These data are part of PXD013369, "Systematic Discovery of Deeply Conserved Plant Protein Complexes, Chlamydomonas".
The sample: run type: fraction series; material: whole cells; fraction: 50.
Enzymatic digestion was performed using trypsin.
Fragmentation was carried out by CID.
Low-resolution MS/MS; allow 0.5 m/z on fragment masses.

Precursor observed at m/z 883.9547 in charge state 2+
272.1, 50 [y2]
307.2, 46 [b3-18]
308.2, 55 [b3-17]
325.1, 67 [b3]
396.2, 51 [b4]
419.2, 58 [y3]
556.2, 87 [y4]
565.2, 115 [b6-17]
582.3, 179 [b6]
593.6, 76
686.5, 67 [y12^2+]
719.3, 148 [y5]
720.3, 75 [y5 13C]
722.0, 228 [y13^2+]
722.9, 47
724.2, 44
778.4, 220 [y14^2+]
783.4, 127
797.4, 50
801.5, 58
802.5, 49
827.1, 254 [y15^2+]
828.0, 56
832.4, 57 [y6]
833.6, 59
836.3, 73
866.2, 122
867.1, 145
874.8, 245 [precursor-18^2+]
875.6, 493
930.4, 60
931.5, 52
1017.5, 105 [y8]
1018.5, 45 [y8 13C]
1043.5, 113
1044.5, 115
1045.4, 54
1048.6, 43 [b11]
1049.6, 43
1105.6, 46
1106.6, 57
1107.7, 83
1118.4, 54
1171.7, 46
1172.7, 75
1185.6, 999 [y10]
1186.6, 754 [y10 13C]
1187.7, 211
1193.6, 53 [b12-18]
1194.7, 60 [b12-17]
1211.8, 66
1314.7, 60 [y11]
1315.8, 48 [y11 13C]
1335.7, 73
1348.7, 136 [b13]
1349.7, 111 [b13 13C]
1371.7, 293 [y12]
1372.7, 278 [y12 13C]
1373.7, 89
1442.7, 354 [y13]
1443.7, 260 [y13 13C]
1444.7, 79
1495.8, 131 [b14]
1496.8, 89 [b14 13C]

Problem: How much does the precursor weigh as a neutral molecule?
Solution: A neutral mass of 1765.895 Da follows from (m/z − 1.00728) × 2.

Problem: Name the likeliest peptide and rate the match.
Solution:
- NPIAGEPAGQIYHFPR | 99%

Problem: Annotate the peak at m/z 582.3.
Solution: m/z 582.3 is assigned as b6, that is, the first 6 residues (NPIAGE), charge 1+.

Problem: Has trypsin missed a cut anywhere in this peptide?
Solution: No.

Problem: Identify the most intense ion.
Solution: Peak m/z 1185.6 -> y10: the last 10 residues (PAGQIYHFPR), charge 1+.

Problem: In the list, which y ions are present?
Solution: y2, y3, y4, y5, y6, y8, y10, y11, y12, y13, y14 and y15.